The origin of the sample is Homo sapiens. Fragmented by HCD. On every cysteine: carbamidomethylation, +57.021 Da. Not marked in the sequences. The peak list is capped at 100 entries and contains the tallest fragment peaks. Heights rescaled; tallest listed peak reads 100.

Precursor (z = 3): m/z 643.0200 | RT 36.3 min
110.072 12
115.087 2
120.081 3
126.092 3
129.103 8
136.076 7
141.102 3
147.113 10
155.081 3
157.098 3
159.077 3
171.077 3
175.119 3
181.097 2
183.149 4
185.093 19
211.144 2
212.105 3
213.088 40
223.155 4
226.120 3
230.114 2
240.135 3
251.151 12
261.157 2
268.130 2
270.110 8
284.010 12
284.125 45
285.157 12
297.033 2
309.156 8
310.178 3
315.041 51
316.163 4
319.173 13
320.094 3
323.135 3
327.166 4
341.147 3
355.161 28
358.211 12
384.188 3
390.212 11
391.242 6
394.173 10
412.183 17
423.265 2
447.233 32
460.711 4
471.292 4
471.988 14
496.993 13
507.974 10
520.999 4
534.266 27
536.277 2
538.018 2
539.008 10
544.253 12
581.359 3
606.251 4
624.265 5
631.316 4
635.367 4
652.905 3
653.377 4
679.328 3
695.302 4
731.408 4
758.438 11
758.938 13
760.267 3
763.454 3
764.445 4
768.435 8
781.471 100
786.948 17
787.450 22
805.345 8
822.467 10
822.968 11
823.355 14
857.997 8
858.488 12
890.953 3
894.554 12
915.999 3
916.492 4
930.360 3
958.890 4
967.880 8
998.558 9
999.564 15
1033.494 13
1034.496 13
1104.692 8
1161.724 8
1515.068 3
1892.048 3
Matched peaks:
m/z 129.10: y1-H2O
m/z 147.11: y1
m/z 155.08: internal-GP
m/z 183.15: internal-PL-CO
m/z 185.09: a2
m/z 211.14: internal-PL
m/z 213.09: b2
m/z 226.12: internal-PQ
m/z 270.11: internal-GPD
m/z 284.13: b3
m/z 327.17: a4
m/z 341.15: internal-AGPD
m/z 355.16: b4
m/z 384.19: a5
m/z 391.24: y7 2+
m/z 394.17: b5-H2O
m/z 412.18: b5
m/z 471.29: y4
m/z 581.36: y11 2+
m/z 606.25: b7-H2O
m/z 624.27: b7
m/z 635.37: internal-PGRPQV
m/z 695.30: b8
m/z 758.44: y15 2+
m/z 758.94: y15 2+ 13C
m/z 764.45: y7-NH3
m/z 781.47: y7
m/z 786.95: y16 2+
m/z 787.45: y16 2+ 13C
m/z 805.35: b10-H2O
m/z 822.47: y17 2+
m/z 822.97: y17 2+ 13C
m/z 823.36: b10
m/z 894.55: y8
m/z 1033.49: b12
m/z 1034.50: b12 13C
m/z 1104.69: y10
m/z 1161.72: y11
Shortlist:
- PDAAGPDAAGPLLPGRPQVK (high)
Mods: none; Matched intensity: 53%; Bonds covered: 12 of 19; From protein: Carboxypeptidase D (CPD, O75976); Precursor neutral mass: 1926.038 Da; Order taken from the database: P1-D2, P6-D7, P11-L12, P14-R16, P17-V19